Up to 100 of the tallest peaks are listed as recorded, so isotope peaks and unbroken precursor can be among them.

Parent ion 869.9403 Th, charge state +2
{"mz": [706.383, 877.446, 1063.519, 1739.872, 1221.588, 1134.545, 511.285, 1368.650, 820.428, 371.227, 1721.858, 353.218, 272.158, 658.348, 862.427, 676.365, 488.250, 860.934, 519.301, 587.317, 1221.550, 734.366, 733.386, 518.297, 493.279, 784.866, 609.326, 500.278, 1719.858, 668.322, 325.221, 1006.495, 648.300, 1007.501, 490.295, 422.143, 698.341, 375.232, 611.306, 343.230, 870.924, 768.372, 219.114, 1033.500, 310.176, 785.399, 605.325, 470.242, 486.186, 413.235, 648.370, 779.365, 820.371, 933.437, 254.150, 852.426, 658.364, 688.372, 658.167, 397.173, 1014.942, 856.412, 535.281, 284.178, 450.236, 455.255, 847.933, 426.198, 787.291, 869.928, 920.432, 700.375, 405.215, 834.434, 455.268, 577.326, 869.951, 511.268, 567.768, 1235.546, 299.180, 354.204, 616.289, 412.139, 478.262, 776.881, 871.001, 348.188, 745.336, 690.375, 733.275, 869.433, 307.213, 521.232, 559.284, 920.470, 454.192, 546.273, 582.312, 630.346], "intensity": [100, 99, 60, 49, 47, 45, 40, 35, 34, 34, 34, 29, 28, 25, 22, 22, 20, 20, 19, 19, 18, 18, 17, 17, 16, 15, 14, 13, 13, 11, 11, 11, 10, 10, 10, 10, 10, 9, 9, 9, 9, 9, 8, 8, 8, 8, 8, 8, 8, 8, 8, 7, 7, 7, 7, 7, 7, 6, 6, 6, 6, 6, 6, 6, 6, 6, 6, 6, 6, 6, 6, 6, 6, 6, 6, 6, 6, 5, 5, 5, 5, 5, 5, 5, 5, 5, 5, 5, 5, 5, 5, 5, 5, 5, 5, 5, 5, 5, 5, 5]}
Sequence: AVTVFSAGEGNPYASIR (very strong)
Modified residues: none
Elemental formula: C77H119N21O25
Calculated mass: 1737.8686 Da
Precursor error: -1.5 ppm
Bonds covered: 12 of 16
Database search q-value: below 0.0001
Taxon: Akkermansia muciniphila
Precursor neutral mass: 1737.866 Da
Order taken from the database: V2-T3, Y13-A14, S15-R17
Marked peaks: 254.150 [b3-H2O] | 272.158 [b3] | 343.230 [a4] | 348.188 [int. TVF] | 353.218 [b4-H2O] | 371.227 [b4] | 375.232 [y3] | 405.215 [int. VFSA] | 500.278 [b5-H2O] | 518.297 [b5] | 587.317 [b6-H2O] | 605.325 [b6] | 609.326 [y5] | 611.306 [y12^2+] | 648.370 [a7] | 658.348 [b7-H2O] | 676.365 [b7] | 688.372 [y6-H2O] | 706.383 [y6] | 733.386 [b8] | 734.366 [y14^2+] | 820.428 [y7] | 834.434 [y16^2+] | 860.934 [prec-H2O^2+] | 862.427 [b9] | 877.446 [y8] | 1006.495 [y9] | 1007.501 [y9 iso1] | 1033.500 [b11] | 1063.519 [y10] | 1134.545 [y11] | 1221.588 [y12] | 1368.650 [y13]

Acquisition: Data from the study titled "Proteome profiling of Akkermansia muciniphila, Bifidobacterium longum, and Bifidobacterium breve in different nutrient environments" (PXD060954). Biological source: Akkermansia muciniphila ATCC BAA-835. Recorded for this sample: strain: ATCC BAA-835; treatment: monoculture; medium: BHI base medium; material: cell pellet; time: 24 h. Digestion enzyme: trypsin. For these measurements the instrument was timsTOF Pro.